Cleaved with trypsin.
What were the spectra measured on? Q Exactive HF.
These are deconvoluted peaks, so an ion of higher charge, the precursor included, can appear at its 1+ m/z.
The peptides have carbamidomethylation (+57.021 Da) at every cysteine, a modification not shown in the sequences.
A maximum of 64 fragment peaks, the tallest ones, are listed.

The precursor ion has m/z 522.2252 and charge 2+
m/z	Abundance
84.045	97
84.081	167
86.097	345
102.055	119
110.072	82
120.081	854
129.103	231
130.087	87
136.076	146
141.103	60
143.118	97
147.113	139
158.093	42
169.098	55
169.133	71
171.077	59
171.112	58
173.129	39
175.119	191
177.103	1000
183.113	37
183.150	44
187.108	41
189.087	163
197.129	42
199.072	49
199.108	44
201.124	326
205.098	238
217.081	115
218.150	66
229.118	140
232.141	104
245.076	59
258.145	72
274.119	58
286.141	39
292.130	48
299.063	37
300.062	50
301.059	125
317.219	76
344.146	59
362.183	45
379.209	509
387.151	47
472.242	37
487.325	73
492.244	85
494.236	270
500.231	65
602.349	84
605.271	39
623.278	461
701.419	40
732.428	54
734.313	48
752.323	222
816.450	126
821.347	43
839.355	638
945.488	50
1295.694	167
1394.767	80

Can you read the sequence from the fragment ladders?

The precursor at m/z 522.2252, charge 2+, has a neutral mass of 1042.436 Da.

Start at 19.018 (water plus a proton) and follow the y series from the C-terminus:
y1 175.119: +156.101 = R
y2 232.141: +57.022 = G
y3 379.209: +147.068 = F
y4 494.236: +115.027 = D
y5 623.278: +129.042 = E
y6 752.323: +129.045 = E
y7 839.355: +87.032 = S
Whole peptide (MH+) minus the last y ion: 204.09 = a gap (could be F + G, in either order)

With a proton (1.007) as the starting point, the b ladder from the N-terminus reads:
b2 205.098: +204.091 = a gap (could be F + G, in either order)
b3 292.130: +87.032 = S

Reading, N- to C-terminus: (204.091 Da)SEEDFGR (unresolved stretches are given as masses).

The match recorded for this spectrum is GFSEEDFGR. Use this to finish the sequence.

204.091: GF, 204.090 by calculation
Peptide mass: 1042.436 Da (calculated).

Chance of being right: 0.99
Peaks accounted for: 177.103 (a2), 120.081 (immonium F), 839.355 (y7), 379.209 (y3), 623.278 (y5), 494.236 (y4), 205.098 (b2), 752.323 (y6), 175.119 (y1), 189.087 (internal-SE-CO), 102.055 (immonium E), 217.081 (internal-SE), 232.141 (y2), 84.045 (immonium E-H2O), 245.076 (internal-ED), 274.119 (b3-H2O), 199.072 (internal-SE-H2O), 292.130 (b3), 734.313 (y6-H2O), 362.183 (y3-NH3), 821.347 (y7-H2O), 158.093 (y1-NH3), 605.271 (y5-H2O)